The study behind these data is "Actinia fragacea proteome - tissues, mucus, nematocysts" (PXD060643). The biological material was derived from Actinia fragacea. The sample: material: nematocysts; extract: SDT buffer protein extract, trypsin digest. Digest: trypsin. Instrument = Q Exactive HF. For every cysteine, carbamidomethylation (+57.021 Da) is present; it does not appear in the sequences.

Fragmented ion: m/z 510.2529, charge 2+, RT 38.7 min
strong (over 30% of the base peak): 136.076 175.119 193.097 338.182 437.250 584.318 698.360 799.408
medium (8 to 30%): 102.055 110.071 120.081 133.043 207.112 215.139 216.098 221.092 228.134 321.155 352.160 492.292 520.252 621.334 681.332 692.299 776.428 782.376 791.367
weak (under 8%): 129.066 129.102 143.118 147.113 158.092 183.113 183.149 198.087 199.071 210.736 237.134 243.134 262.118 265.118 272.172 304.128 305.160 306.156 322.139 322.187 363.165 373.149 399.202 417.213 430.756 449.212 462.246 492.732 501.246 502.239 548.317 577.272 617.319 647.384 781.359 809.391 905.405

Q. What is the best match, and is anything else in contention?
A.
1. GYTNFVYR | almost certain, 99%

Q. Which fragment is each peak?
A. y1+ = 175.119, y2+ = 338.182, y3+ = 437.250, y4+ = 584.318, y5+ = 698.360, y6+ = 799.408, b2+ = 221.092, b3+ = 322.139, y1-NH3+ = 158.092, y2-NH3+ = 321.155, y5-NH3+ = 681.332, y6-NH3+ = 782.376, b3-H2O+ = 304.128, a2+ = 193.097, prec-H2O++ = 501.246, int TN-H2O = 198.087, int TN = 216.098, int NF = 262.118, int YT = 265.118, int TNF = 363.165, imm(F) = 120.081, imm(Y) = 136.076

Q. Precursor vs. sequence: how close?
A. We calculate m/z 510.2509, so the error is +3.9 ppm.

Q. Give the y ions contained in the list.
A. y1, y2, y3, y4, y5 and y6.

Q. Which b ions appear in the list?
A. b2 and b3.